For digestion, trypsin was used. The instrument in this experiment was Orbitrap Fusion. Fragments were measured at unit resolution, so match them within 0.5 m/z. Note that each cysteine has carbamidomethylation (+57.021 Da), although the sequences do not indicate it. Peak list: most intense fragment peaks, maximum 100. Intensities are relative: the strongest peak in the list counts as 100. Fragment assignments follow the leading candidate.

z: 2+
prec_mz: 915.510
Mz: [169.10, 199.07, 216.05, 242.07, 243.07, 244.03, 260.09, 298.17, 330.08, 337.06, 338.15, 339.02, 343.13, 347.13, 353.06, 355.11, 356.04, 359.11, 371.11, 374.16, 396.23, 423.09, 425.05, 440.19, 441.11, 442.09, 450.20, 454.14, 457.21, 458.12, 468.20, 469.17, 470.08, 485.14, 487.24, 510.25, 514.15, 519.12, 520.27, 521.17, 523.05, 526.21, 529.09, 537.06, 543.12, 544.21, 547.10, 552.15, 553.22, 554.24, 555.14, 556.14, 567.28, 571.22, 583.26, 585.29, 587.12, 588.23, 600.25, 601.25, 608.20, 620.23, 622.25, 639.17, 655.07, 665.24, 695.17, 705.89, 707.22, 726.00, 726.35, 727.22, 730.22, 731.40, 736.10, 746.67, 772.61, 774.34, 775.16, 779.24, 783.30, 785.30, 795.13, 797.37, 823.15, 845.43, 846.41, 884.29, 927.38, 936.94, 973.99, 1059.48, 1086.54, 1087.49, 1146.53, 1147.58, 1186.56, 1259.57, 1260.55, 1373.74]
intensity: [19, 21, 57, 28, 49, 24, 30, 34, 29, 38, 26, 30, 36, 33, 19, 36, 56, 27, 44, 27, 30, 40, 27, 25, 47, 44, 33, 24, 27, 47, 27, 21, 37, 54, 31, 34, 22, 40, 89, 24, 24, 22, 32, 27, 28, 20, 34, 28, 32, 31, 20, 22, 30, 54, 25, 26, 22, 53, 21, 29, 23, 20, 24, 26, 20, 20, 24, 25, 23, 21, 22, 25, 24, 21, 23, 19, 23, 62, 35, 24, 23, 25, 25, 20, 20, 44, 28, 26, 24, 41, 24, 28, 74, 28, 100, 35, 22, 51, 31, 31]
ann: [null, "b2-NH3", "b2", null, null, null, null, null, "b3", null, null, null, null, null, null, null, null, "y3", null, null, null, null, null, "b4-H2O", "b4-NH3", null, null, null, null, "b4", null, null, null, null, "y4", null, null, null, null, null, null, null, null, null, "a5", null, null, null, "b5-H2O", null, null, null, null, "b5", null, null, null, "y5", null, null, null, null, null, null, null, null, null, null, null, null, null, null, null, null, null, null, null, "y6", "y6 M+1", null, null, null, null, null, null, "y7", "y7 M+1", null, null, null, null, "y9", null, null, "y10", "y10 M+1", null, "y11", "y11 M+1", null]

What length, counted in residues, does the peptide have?
Length: 16 residues.

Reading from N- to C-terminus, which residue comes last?
Lysine, K.

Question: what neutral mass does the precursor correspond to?
First m/z − 1.00728, then × 2: 1829.005 Da.

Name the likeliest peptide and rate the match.
#1 SQNQLLSTIAWTQLVK	very high, 98%

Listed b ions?
b2, b3, b4 and b5.

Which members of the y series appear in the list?
y3, y4, y5, y6, y7, y9, y10 and y11.

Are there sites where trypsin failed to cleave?
None present.

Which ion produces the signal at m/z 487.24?
m/z 487.24 represents y4, namely the last 4 residues (QLVK), charge 1+.